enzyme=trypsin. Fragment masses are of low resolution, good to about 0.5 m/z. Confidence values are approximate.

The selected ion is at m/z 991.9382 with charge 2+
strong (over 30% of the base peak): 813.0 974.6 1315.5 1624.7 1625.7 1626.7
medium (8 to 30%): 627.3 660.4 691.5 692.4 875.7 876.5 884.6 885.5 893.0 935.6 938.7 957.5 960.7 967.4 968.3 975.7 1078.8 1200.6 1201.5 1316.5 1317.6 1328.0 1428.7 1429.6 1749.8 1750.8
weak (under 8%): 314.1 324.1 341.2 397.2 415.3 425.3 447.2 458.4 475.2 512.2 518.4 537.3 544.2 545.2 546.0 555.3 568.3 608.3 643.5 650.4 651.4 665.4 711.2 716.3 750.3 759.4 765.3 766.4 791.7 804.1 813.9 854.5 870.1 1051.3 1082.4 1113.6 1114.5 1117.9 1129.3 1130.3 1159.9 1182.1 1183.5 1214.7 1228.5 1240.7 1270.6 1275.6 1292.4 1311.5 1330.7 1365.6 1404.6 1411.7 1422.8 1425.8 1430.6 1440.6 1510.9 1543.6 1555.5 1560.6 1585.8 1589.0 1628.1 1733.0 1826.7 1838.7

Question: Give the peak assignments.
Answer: b3-H2O (341.2), y3 (397.2), b5-H2O (537.3), y4 (544.2), b5 (555.3), b6-H2O (650.4), b6-NH3 (651.4), y5 (691.5), y14^2 (813.0), y6 (854.5), y15^2 (884.6), a9 (957.5), b9-H2O (967.4), b9-H2O iso1 (968.3), y9 (1113.6), y10-NH3 (1183.5), y10 (1200.6), y10 iso1 (1201.5), b12-NH3 (1275.6), y11 (1315.5), y11 iso1 (1316.5), y12 (1428.7), y12 iso1 (1429.6), y14 (1624.7), b15 (1749.8)

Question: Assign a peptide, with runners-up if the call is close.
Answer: NTE(me)PVLDSDGSYFM(ox)YSK
Chance of being right: 90%

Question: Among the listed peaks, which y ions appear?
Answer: y3, y4, y5, y6, y9, y10, y11, y12, y14 and y15.